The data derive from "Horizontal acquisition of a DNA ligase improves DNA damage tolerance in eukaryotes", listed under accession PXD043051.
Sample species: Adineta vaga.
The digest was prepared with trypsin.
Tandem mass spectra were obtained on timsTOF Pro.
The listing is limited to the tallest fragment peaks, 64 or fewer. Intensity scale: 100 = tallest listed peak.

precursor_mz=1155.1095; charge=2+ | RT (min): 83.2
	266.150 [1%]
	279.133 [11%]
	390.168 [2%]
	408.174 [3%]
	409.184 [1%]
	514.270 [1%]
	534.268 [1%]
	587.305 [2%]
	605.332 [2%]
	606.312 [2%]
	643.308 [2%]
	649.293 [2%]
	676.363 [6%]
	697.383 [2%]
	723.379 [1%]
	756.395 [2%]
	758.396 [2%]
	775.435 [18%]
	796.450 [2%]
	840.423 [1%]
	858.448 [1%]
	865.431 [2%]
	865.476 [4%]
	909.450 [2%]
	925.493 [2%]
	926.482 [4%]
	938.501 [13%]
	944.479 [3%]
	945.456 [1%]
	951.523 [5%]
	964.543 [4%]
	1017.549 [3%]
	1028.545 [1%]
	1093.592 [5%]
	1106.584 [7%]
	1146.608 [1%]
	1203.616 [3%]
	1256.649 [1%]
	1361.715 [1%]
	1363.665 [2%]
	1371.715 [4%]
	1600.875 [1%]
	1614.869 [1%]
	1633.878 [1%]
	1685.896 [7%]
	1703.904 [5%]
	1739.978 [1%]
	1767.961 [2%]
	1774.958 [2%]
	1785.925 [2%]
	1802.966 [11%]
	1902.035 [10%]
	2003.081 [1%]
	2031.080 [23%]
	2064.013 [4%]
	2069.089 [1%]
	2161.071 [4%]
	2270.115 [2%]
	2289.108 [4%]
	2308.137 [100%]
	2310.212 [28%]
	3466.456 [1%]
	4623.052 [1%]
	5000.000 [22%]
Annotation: 279.133 y2, 408.174 y3, 606.312 y5, 865.431 y8, 1203.616 y11, 1371.715 y13, 605.332 b5, 676.363 b6, 775.435 b7, 938.501 b8, 1106.584 b10, 1703.904 b16, 1802.966 b17, 1902.035 b18, 951.523 b18^2, 2031.080 b19, 390.168 y3-H2O, 1256.649 y12-H2O, 758.396 b7-NH3, 1017.549 b9-H2O, 1614.869 b15-H2O, 1685.896 b16-H2O, 1785.925 b17-NH3, 2003.081 a19, 1146.608 p-NH3^2, 266.150 int(PAP)
Sequence: SKLEFAVYPAPQISTAVVEPY
Match confidence: firm, 99%
PTMs: none
Chemical formula: C109H165N23O32
Calculated mass: 2308.1991 Da
Precursor error: +2.3 ppm
Intensity explained: 40%
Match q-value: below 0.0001